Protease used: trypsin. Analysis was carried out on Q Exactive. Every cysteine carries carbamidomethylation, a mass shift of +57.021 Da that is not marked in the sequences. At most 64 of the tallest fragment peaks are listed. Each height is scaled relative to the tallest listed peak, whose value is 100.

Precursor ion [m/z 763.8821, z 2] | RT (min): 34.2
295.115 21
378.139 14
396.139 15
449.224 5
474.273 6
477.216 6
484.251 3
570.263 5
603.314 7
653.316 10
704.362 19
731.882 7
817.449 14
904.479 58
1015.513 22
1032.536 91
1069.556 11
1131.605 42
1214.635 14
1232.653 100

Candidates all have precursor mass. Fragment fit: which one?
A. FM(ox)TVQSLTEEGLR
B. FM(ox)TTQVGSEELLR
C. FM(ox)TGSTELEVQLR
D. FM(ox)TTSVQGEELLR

Candidate A.

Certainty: very strong
Fragment assignments: y4+ (474.273) | y5+ (603.314) | y6+ (704.362) | y7+ (817.449) | y8+ (904.479) | y9+ (1032.536) | y10+ (1131.605) | y11+ (1232.653) | b2+ (295.115) | y9-NH3+ (1015.513) | y11-H2O+ (1214.635) | b4-H2O+ (477.216) | precursor-CH4SO++ (731.882)